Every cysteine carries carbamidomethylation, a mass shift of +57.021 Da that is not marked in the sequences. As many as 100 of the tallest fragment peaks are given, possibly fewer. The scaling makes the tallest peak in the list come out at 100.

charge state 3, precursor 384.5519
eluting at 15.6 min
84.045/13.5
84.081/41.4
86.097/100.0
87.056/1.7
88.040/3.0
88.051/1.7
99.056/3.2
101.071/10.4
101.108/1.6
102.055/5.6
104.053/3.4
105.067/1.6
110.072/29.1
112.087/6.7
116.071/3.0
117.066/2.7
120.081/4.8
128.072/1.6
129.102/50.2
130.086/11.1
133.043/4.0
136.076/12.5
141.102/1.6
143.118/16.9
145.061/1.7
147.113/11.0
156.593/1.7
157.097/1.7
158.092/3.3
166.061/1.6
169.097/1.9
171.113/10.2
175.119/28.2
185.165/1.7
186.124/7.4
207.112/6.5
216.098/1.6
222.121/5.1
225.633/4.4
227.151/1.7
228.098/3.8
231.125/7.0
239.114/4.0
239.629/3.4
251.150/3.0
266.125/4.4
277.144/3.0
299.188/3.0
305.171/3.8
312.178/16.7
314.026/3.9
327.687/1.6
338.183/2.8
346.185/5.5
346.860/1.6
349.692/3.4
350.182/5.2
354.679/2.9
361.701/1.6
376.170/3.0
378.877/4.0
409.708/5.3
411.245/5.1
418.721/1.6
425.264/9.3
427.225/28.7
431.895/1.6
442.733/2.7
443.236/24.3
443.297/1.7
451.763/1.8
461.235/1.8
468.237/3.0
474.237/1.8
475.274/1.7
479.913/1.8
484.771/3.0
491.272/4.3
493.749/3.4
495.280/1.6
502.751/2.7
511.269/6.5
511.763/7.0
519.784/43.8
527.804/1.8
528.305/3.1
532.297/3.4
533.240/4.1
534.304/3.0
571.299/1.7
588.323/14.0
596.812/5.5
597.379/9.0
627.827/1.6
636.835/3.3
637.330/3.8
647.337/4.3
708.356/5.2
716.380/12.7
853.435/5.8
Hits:
#1 LGKHQYLHR, near certain, 99%
Mods: none
Molecular formula: C52H82N18O12
Theoretical neutral mass: 1150.6360 Da
Precursor mass error: -1.8 ppm
Explained intensity: 59%
Precursor neutral mass: 1150.634 Da
Assignments: 84.045 immonium Q-NH3; 84.081 immonium K-NH3; 86.097 immonium L/I; 101.071 immonium Q; 101.108 immonium K; 110.072 immonium H; 112.087 immonium R-NH3; 136.076 immonium Y; 141.102 b3-H2O++; 143.118 a2+; 156.593 y2++; 158.092 y1-NH3+; 171.113 b2+; 175.119 y1+; 186.124 int GK; 251.150 int LH; 266.125 int HQ; 312.178 y2+; 346.860 y8+++; 350.182 y5-NH3++; 378.877 parent-NH3+++; 425.264 y3+; 427.225 y6++; 491.272 y7++; 511.269 y8-NH3++; 519.784 y8++; 571.299 y4-NH3+; 588.323 y4+; 716.380 y5+; 853.435 y6+

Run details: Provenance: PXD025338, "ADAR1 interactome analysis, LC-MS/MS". Source organism: Homo sapiens. Recorded for this sample: strain: HEK-293T; material: cells. Peptides were generated by digestion with trypsin. These are HCD spectra acquired on Q Exactive.